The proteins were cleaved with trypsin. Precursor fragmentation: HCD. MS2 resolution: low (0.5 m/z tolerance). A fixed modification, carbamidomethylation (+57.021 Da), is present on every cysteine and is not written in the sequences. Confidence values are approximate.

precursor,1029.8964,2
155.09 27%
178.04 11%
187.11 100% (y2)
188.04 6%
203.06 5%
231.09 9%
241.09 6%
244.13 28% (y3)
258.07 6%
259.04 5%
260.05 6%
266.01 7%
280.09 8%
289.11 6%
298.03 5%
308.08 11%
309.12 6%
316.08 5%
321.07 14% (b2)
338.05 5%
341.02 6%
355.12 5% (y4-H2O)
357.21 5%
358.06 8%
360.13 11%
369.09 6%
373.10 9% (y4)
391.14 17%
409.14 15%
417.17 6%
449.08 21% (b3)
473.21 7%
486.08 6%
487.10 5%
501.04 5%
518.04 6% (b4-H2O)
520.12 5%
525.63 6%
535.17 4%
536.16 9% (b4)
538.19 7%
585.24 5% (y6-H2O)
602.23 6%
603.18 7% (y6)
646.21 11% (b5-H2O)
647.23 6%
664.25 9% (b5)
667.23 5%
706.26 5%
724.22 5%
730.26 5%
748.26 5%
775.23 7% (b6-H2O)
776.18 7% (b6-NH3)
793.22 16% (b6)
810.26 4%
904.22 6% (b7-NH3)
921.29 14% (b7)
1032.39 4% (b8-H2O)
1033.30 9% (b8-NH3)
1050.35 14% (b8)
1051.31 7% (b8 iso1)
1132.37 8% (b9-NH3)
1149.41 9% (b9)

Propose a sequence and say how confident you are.
CCQSQEQEVCFTEEGPA
Confidence: very strong, 99%
Also possible: none in contention

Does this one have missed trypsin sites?
Zero missed sites.

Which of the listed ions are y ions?
y2, y3, y4 and y6.

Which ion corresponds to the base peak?
The ion at m/z 187.11 is y2, corresponding to the last 2 residues (PA), charge 1+.